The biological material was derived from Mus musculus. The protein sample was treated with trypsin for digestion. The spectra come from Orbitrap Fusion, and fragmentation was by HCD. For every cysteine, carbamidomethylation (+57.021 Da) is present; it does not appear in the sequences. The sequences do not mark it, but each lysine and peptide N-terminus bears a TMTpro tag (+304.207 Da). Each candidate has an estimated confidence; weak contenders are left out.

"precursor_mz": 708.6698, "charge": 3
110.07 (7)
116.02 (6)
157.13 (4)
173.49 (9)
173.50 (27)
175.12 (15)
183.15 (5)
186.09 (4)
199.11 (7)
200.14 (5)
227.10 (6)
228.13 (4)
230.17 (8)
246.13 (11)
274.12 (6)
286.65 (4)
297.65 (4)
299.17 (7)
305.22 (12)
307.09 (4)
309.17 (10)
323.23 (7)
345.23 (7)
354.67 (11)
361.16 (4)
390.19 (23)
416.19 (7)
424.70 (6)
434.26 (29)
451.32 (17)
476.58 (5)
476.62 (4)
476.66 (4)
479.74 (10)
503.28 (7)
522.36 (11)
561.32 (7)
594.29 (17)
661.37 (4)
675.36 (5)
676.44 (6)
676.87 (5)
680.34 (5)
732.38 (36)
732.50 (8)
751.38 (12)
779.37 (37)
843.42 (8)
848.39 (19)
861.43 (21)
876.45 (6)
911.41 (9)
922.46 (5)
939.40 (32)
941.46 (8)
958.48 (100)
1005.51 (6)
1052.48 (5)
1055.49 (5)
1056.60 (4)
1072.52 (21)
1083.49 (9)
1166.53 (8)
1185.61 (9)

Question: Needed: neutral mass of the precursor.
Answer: M = (m/z − 1.00728) × 3 = 2122.988 Da.

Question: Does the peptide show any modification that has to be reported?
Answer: No modifications to list.

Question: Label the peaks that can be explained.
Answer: y1 = 175.12, internal NA = 186.09, internal PE-CO = 199.11, internal LN-CO = 200.14, internal PE = 227.10, internal LN = 228.13, internal CL-CO = 246.13, internal CL = 274.12, cleaved tag = 305.22, b1 = 434.26, y8²⁺ = 479.74, y4 = 561.32, b2 = 594.29, y5 = 675.36, a3 = 680.34, y6 = 732.38, a4 = 751.38, b4 = 779.37, y7-H2O = 843.42, y7 = 861.43, a5 = 911.41, b5 = 939.40, y8-NH3 = 941.46, y8 = 958.48, b6 = 1052.48, y9-NH3 = 1055.49, y9 = 1072.52, b7 = 1166.53, y10 = 1185.61

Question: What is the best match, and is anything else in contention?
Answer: ECNACLNPEGNLCIR - 99%

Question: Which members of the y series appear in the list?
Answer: y1, y4, y5, y6, y7, y8, y9 and y10.

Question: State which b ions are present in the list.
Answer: b1, b2, b4, b5, b6 and b7.